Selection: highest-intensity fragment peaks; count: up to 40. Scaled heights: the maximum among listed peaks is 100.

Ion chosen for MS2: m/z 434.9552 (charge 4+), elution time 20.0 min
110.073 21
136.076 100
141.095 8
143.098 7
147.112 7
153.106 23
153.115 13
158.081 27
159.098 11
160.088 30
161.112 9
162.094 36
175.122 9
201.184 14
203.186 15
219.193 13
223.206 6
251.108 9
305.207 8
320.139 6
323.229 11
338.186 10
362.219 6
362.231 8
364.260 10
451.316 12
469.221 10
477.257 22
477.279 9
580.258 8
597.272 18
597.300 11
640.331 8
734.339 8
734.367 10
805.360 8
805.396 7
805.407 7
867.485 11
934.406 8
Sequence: [iTRAQ8plex]-GDYYEAHQMYR
Reliability: 99%
Mods: an iTRAQ 8-plex tag on the N-terminus | Matched intensity: 40% | Organism: Felis catus | Order taken from the database: E5-A6
Fragment matches: [(175.122, "y1"), (338.186, "y2"), (469.221, "y3"), (597.272, "y4"), (734.339, "y5"), (934.406, "y7"), (362.231, "b1"), (477.257, "b2"), (640.331, "b3"), (580.258, "y4-NH3"), (110.073, "H immonium"), (136.076, "Y immonium")]

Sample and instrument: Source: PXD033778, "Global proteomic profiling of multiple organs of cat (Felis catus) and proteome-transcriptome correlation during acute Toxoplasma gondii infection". The sample was sourced from Felis catus. Sample conditions: time: 7 days post-infection. Digestion was done with trypsin. The instrument in this experiment was TripleTOF 5600.